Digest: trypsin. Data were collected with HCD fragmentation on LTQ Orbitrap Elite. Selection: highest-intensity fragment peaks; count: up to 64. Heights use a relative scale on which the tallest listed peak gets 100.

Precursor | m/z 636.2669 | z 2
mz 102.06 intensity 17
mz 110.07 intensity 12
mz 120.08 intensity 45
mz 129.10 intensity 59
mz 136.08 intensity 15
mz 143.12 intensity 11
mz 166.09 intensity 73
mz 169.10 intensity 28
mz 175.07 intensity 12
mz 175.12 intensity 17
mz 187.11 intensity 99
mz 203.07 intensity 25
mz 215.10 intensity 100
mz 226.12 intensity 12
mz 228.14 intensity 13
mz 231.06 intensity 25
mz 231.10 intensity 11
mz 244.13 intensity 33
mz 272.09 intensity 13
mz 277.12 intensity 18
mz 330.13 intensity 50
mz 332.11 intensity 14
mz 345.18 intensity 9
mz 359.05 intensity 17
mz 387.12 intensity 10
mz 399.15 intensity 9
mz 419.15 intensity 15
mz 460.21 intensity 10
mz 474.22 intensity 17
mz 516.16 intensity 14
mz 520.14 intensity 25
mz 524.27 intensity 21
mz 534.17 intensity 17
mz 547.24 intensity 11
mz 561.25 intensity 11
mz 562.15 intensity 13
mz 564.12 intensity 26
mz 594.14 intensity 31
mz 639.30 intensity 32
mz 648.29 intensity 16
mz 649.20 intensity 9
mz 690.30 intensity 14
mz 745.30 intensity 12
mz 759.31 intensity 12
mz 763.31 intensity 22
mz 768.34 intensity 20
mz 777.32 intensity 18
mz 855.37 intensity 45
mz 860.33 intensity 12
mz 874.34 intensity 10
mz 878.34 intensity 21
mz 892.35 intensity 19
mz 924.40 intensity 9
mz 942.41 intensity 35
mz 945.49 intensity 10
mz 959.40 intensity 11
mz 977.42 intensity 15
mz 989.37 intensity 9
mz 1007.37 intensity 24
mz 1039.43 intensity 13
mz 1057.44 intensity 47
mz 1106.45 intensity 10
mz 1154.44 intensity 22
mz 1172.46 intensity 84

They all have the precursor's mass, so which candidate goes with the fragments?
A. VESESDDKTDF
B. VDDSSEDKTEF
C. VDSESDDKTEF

Option: B; peptide: VDDSSEDKTEF.

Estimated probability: 0.99
Fragment annotation: 215.10 (b2); 187.11 (a2); 1172.46 (y10); 166.09 (y1); 330.13 (b3); 1057.44 (y9); 120.08 (imm(F)); 855.37 (y7); 942.41 (y8); 244.13 (internal-DK); 639.30 (y5); 231.06 (internal-DD); 203.07 (internal-DS); 524.27 (y4); 768.34 (y6); 277.12 (y2-H2O); 474.22 (internal-EDKT); 102.06 (imm(E)); 332.11 (internal-SED); 1039.43 (y9-H2O); 175.07 (internal-SS); 231.10 (internal-TE); 959.40 (b9-H2O); 1106.45 (b10); 399.15 (b4-H2O)